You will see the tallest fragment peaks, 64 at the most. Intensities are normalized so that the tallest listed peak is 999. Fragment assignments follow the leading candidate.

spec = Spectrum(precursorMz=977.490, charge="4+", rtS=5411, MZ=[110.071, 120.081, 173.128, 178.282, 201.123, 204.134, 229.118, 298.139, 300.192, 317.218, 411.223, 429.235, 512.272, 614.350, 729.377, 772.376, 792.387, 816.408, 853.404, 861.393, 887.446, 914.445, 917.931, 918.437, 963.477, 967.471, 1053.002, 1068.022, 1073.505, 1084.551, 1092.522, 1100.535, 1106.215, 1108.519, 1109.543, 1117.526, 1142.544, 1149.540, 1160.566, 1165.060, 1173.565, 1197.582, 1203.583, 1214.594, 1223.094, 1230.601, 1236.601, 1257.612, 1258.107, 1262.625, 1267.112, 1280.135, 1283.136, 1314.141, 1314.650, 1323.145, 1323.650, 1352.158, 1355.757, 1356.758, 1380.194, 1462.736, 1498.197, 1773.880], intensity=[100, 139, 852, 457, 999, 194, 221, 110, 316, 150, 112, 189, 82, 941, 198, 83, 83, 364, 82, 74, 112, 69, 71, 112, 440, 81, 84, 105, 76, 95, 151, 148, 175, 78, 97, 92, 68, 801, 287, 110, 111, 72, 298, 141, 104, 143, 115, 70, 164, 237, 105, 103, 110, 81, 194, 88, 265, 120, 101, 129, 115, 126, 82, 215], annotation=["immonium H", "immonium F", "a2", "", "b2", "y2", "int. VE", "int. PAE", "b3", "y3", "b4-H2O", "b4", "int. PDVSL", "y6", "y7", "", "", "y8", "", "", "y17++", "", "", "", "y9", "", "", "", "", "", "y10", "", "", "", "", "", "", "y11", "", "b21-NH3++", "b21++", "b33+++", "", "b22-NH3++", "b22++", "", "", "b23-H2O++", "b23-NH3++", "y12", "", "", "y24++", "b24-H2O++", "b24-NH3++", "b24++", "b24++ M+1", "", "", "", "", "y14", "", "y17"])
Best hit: SLVEYSQDVLAHPVSEEHLPDVSLIGEFSDPAELGK
Confidence in the match: probable
Could also be: none in contention
Calculated monoisotopic mass: 3905.9211 Da; Matched intensity: 70%; Backbone bonds with an ion: 16 of 35; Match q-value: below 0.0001; Source protein: Protein Hook homolog 2 (HOOK2, Q96ED9); Taxon: Homo sapiens; Neutral mass: 3905.931 Da; Residues the ladder does not order: S1-L2, Y5-H12, P13-L19, P20-D21, S23-L24, P31-E33, G35-K36

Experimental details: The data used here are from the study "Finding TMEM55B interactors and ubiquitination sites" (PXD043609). The sample under study is from Homo sapiens. Conditions of this sample: strain: U2OS; material: cells; genotype: overexpression of TMEM55B-GFP; extract: GFP immunoprecipitation, gel bands. The sample was digested using trypsin. The peptide ions were fragmented by HCD; the mass spectrometer was Orbitrap Fusion Lumos.